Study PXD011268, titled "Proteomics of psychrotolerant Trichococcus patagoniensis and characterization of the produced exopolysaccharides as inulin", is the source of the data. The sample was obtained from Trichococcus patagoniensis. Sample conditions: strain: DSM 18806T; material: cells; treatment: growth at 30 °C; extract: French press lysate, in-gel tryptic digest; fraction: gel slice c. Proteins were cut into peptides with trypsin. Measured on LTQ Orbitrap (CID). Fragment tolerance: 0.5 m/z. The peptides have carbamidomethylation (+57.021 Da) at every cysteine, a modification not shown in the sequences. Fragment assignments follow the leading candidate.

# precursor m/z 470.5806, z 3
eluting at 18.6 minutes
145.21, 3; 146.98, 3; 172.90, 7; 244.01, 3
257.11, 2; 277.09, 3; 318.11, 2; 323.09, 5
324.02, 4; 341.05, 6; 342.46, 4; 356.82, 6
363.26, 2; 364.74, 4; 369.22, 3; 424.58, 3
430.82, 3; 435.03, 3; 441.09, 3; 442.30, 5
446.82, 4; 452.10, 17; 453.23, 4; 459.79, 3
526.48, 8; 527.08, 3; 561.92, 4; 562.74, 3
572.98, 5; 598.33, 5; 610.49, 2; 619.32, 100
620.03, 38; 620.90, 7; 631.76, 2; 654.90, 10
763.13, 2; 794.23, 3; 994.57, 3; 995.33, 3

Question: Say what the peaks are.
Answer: y1 at 146.98, b4-18 at 341.05, y4-18 at 452.10, y4-18 isotope at 453.23, y10(2+) at 526.48, y11(2+) at 561.92, y12(2+) at 619.32, y13(2+) at 654.90

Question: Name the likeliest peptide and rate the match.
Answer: TADACGAHGVIIPK (secure)